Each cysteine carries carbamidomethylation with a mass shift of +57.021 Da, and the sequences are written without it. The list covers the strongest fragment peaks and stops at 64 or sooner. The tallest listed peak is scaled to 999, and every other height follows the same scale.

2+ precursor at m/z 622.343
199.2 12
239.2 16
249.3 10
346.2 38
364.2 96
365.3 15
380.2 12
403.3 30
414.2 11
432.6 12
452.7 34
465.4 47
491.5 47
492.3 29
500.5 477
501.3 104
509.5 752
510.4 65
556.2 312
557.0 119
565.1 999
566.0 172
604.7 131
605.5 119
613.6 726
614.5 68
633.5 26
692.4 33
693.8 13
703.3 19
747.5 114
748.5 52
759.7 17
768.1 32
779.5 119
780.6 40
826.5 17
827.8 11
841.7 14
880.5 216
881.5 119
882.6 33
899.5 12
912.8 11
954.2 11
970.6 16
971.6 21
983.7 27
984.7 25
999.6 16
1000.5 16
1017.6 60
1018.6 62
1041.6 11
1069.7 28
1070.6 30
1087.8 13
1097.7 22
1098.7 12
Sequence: IIHTSVW(+3.99)AGQK
Est. probability: 90%
PTMs: oxidation to kynurenine on W7
Molecular formula: C56H90N16O16
Bonds covered: 6 of 10
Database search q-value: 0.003
From protein: Pre-mRNA-processing-splicing factor 8 (PRPF8, Q6P2Q9)
Residues: 1821-1831
Species: Homo sapiens
Marked peaks: y4 at 403.3, y6 +VW(+3.99) at 692.4, y7 +S at 779.5, y8 +T at 880.5, y9 +H at 1017.6, y9 2+ at 509.5, b3 +IIH at 364.2, b4 +T at 465.4, b10 at 1097.7, y9-H2O 2+ at 500.5, b3-H2O at 346.2, b6-H2O at 633.5, parent-H2O 2+ at 613.6, b3 isotope at 365.3, y7 isotope at 780.6, y8 isotope at 881.5, b10 isotope at 1098.7

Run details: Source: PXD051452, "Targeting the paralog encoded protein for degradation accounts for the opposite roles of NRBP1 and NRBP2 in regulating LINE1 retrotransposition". Biological source: Homo sapiens. The sample was digested using trypsin. Fragment m/z values are accurate only to about 0.5.